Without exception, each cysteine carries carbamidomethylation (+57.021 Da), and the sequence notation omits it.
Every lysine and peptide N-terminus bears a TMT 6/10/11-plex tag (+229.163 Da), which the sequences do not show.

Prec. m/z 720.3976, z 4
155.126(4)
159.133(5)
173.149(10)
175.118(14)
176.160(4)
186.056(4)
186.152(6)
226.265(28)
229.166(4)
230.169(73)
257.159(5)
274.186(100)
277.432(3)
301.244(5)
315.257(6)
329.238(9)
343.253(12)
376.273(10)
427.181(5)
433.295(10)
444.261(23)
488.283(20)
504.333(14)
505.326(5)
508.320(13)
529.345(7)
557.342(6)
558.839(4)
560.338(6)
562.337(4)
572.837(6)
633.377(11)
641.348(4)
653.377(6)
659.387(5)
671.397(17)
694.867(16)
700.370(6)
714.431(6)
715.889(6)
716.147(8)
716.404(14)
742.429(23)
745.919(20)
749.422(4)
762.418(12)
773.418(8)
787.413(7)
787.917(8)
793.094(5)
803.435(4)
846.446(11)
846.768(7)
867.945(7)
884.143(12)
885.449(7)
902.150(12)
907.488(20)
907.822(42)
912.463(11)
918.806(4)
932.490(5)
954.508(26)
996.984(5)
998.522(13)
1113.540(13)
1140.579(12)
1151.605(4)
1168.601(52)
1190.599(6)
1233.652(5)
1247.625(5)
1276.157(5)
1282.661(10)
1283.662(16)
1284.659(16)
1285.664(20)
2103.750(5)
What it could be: {"LWKEEEDGQWKEEQK": 0.99}
Modified residues: only the fixed ones | Theoretical neutral mass: 2877.5684 Da | Error: -2.5 ppm | Matched intensity: 28% | Cleavages seen: 12 of 14 | Protein's organism: Homo sapiens | Observed mass: 2877.561 Da | Order taken from the database: W2-K3, G8-Q9
Fragment matches: {"intact tag": 230.169, "a1+": 315.257, "b1+": 343.253, "y1+": 376.273, "y2+": 504.333, "b4++": 508.320, "y5++": 560.338, "b5++": 572.837, "y3+": 633.377, "y6++": 653.377, "b7++": 694.867, "precursor-H2O++++": 715.889, "precursor-NH3++++": 716.147, "precursor-NH3++++ isotope": 716.404, "y8++": 745.919, "y4+": 762.418, "b9++": 787.413, "b9++ isotope": 787.917, "y9++": 803.435, "y10++": 867.945, "y11++": 932.490, "y12++": 996.984}

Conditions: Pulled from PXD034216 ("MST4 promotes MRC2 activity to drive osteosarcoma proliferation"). The sample material stems from Homo sapiens. Digestion of the proteins employed trypsin. Spectra from Orbitrap Fusion, fragmentation method HCD.